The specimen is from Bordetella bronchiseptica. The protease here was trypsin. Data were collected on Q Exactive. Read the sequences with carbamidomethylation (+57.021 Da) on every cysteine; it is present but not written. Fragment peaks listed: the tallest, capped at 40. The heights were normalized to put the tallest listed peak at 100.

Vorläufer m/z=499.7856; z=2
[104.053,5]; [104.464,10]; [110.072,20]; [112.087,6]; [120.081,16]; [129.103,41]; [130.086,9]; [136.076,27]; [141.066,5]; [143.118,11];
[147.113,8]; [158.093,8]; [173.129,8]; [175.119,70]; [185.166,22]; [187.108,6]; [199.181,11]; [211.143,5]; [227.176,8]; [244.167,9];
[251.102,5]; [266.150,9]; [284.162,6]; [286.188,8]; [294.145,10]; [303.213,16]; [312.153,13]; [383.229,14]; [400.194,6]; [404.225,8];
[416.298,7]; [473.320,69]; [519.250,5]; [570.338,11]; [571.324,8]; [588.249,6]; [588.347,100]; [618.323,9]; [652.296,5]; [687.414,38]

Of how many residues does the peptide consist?
Residue count: 9.

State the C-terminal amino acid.
It is arginine (R).

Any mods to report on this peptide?
Yes. To report: cyclisation to pyroglutamate on the N-terminus.

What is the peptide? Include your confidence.
(-17.03)-QSLDGVLKR
P(correct): 99%

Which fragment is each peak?
mz,ion
112.087,imm R-NH3
158.093,y1-NH3
175.119,y1
284.162,a3
286.188,y2-NH3
294.145,b3-H2O
303.213,y2
312.153,b3
416.298,y3
687.414,y6

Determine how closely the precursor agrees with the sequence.
The computed m/z is 499.7851; the error is therefore +1.0 ppm.

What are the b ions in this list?
b3.

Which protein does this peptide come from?
Transcriptional activatory protein BadR (L490_4589, A0ABR4RKM5), residues 68 to 76.

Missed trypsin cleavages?
n = 1; after K8.